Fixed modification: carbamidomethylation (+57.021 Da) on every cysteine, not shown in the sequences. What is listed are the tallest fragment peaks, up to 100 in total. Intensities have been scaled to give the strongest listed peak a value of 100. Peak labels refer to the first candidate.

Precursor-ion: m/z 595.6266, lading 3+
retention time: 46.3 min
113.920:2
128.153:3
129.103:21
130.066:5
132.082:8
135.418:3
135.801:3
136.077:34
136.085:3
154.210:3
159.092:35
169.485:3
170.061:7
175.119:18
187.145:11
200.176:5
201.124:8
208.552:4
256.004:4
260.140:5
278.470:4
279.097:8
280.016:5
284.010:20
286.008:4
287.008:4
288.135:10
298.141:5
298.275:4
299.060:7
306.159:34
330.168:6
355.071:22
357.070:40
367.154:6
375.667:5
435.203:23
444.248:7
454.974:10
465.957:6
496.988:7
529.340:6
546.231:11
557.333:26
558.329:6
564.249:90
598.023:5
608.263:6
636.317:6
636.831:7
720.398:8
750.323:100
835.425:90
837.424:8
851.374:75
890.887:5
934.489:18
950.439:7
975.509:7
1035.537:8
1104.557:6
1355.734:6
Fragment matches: 175.119 (y1 +R), 306.159 (y2 +M), 435.203 (y3 +E), 564.249 (y4 +E), 750.323 (y5 +W), 375.667 (y5 2+), 851.374 (y6 +T), 950.439 (y7 +V), 444.248 (b4), 557.333 (b5 +L), 720.398 (b6 +Y), 835.425 (b7 +D), 934.489 (b8 +V), 1035.537 (b9 +T), 546.231 (y4-H2O), 367.154 (y5-NH3 2+), 200.176 (a2), 201.124 (int. VT), 260.140 (int. TW-CO), 279.097 (int. YD), 288.135 (int. TW), 330.168 (int. SEL), 136.077 (immonium Y), 159.092 (immonium W)
Peptide call: KVSELYDVTWEEMR
Assignment confidence: 99%
Mods: none
Molecular formula: C79H121N19O26S
Mass error: +7.2 ppm
Share of listed intensity explained: 69%
Backbone bonds with an ion: 10 of 13
Species: Homo sapiens
Precursor neutral mass: 1783.858 Da

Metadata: The origin of the sample is Homo sapiens. The fragmentation method was HCD.